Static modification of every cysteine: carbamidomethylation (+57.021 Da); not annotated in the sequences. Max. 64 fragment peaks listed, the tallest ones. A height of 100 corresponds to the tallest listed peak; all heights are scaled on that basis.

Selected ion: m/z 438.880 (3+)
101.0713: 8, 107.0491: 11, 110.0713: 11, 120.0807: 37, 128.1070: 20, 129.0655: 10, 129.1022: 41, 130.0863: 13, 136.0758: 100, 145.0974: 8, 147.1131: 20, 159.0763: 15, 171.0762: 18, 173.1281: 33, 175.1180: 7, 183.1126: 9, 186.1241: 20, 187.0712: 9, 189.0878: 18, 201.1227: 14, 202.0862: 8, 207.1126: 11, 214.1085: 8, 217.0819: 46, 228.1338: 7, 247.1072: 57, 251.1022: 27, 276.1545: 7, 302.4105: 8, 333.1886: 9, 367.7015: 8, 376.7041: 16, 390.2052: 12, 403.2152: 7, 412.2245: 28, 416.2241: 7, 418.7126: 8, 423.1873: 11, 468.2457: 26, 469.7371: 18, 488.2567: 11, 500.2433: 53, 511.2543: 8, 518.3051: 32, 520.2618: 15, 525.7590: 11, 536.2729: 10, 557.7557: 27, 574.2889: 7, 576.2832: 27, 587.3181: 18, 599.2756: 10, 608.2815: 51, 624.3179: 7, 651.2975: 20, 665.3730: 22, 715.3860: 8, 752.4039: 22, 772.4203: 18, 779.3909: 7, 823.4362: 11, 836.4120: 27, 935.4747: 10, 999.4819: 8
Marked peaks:
m/z 147.1131: y1
m/z 276.1545: y2
m/z 423.1873: y3
m/z 536.2729: y4
m/z 651.2975: y5
m/z 779.3909: y6
m/z 390.2052: y6++
m/z 836.4120: y7
m/z 418.7126: y7++
m/z 999.4819: y8
m/z 500.2433: y8++
m/z 557.7557: y9++
m/z 608.2815: y10++
m/z 201.1227: b2
m/z 129.1022: y1-H2O
m/z 130.0863: y1-NH3
m/z 772.4203: y7-CH4SO
m/z 935.4747: y8-CH4SO
m/z 468.2457: y8-CH4SO++
m/z 525.7590: y9-CH4SO++
m/z 576.2832: y10-CH4SO++
m/z 599.2756: y10-H2O++
m/z 183.1126: b2-H2O
m/z 173.1281: a2
m/z 136.0758: imm. Y
Possible identities:
  VTDYGKDLM[Oxidation]EK	0.99
Molecular formula: C56H91N13O21S
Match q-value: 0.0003

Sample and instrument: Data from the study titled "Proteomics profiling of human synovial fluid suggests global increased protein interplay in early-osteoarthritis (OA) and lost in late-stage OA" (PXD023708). This sample is of Homo sapiens origin. The study profiles the synovial fluid proteome of patients with late-stage knee osteoarthritis (arthroplasty), early knee osteoarthritis (arthroscopy for degenerative meniscal tear) and deceased controls without knee osteoarthritis. It examines differential expression and protein co-expression across the groups. Samples were measured mainly by data-independent acquisition, with some data-dependent runs. Digest: trypsin. Data were collected with HCD fragmentation on Q Exactive HF-X.